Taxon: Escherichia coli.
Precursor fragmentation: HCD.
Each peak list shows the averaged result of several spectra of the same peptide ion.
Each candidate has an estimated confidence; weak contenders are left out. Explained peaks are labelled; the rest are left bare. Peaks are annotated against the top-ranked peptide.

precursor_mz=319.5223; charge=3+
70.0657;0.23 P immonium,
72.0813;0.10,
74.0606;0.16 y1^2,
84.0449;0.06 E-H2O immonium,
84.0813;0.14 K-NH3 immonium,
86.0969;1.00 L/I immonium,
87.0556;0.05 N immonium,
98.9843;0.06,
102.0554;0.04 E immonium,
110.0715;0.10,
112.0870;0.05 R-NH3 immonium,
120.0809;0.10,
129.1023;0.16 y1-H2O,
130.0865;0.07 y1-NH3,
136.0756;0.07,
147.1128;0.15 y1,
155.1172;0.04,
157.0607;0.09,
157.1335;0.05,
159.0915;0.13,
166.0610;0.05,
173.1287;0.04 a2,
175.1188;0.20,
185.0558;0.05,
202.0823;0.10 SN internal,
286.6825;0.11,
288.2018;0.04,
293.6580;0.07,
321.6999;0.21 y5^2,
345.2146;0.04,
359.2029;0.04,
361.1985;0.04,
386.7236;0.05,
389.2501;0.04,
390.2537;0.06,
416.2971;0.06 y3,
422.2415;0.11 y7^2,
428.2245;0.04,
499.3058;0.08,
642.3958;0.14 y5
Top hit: LSNPELRK
Match confidence: confident, 98%
Modifications: none
Share of listed intensity explained: 63%
Bonds covered: 4 of 7
From protein: Outer membrane protein TolC (tolC, P02930)
Residues the ladder does not order: S2-N3, P4-E5, L6-R7